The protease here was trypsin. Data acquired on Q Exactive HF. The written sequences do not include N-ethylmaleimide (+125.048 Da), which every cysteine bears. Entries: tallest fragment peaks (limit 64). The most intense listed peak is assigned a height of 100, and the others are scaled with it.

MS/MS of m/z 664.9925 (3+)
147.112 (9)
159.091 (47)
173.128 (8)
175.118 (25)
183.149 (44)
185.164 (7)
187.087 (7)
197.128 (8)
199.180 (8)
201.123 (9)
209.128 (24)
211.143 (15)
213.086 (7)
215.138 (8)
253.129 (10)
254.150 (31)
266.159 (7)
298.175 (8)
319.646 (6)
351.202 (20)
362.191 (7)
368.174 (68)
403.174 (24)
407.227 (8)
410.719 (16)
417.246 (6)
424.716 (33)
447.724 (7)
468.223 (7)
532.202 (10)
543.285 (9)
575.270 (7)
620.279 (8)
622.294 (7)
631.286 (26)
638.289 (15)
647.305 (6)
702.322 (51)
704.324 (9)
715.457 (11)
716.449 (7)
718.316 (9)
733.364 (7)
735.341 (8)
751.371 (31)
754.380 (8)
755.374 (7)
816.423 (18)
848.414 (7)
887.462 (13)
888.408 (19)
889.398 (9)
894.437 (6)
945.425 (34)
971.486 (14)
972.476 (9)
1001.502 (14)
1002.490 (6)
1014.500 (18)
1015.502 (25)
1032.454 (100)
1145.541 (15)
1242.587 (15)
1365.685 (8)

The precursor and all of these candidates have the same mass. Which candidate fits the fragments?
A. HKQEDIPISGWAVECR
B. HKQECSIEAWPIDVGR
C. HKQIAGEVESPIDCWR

Best fit: A
b and y ions that find a matching peak: 15 for A, 2 for B and 2 for C.

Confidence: 0.99
Peak identities: 1032.454 y8, 702.322 y5, 159.091 W immonium, 183.149 internal IP-CO, 945.425 y7, 424.716 b7(2+), 751.371 b6, 631.286 y4, 175.118 y1, 403.174 y2, 888.408 y6, 1145.541 y9, 1242.587 y10, 211.143 internal IP, 638.289 b5, 253.129 b4-H2O(2+), 201.123 internal IS, 173.128 internal IS-CO, 620.279 b5-H2O, 298.175 internal PIS, 733.364 b6-H2O, 266.159 b2, 848.414 b7, 319.646 b5(2+)